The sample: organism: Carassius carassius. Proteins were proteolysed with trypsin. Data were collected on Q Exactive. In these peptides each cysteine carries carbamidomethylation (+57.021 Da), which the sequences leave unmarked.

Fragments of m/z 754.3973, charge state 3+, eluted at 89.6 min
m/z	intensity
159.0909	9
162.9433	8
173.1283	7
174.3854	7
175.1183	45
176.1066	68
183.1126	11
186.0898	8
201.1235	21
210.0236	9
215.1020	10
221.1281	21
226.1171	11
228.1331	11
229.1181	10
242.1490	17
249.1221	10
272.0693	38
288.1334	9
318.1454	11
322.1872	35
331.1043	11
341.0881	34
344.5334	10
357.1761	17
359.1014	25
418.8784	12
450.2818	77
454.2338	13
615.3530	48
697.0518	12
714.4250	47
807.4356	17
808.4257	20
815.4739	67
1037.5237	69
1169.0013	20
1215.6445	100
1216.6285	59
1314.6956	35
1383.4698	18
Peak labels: 1215.6445: y11, 815.4739: y7, 615.3530: y5, 714.4250: y6, 175.1183: y1, 1314.6956: y12, 221.1281: a2, 357.1761: DIQ internal, 249.1221: b2, 288.1334: b3-18
Call: FTGSVDIQVVGDDLTVTNPKR, probability 90%
Elemental formula: C98H161N27O34
Share of listed intensity explained: 37%
Bond coverage: 7 of 20
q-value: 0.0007
Residues the ladder does not order: F1-T2, G3-V9, G11-L14, T17-K20